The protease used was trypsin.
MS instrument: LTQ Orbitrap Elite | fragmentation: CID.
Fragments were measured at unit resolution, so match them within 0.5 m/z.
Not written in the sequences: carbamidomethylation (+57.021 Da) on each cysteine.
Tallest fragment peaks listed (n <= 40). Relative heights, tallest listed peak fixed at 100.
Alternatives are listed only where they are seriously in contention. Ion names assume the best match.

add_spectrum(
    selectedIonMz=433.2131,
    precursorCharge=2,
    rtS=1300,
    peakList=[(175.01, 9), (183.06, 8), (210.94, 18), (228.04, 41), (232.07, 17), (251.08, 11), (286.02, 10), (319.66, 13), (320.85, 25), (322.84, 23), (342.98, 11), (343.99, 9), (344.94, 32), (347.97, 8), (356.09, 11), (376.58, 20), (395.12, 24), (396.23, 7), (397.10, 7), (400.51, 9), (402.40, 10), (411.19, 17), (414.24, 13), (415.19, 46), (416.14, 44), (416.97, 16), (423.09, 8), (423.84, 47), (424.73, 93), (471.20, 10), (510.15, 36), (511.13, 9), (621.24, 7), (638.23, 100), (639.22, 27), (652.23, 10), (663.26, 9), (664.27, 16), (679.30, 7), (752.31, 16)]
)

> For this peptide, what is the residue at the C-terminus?
R (arginine).

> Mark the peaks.
175.01,y1+
232.07,y2+
395.12,y3+
510.15,y4+
638.23,y5+
319.66,y5++
752.31,y6+
376.58,y6++
228.04,b2+
356.09,b3+
471.20,b4+
621.24,y5-NH3+
663.26,a6+
423.84,parent-H2O++
396.23,y3+ 13C
511.13,y4+ 13C
639.22,y5+ 13C

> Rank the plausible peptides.
1) LNQDYGR (prob. 99%)

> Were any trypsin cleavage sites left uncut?
No.